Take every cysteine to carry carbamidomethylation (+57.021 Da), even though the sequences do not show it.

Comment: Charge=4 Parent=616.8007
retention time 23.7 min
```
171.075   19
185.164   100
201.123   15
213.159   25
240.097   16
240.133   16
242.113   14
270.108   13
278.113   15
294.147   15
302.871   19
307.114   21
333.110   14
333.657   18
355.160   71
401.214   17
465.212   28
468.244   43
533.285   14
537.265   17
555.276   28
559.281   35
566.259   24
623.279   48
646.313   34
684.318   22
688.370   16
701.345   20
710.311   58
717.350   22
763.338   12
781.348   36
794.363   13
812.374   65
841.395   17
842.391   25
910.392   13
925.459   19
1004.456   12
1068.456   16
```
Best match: VIPAADLSEQISTAGTEASGTGNM(ox)K [90%]
Chemical formula: C101H170N28O41S; Calculated mass: 2463.1799 Da; Share of listed intensity explained: 63%; Bonds covered: 9 of 24; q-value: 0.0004; Stretches of unproven order: V1-I2, P3-A14, G15-T16, G22-N23, M24-K25
Peak assignments: 185.164 a2, 355.160 int. PAAD, 710.311 y7, 623.279 y6, 468.244 int. PAADL, 781.348 y8, 559.281 y6-64, 646.313 y7-64, 465.212 y4, 555.276 int. PAADLS, 213.159 b2, 566.259 y5, 717.350 y8-64, 401.214 y4-64, 1068.456 y11, 240.133 int. PAA, 294.147 y2, 910.392 y9, 763.338 y8-18, 1004.456 y11-64

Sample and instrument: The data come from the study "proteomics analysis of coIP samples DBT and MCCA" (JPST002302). Taxonomy: Mus musculus. Sample details: treatment: anti-DBT antibody pull-down. Protein digestion was performed with trypsin. Acquired on Q Exactive with HCD.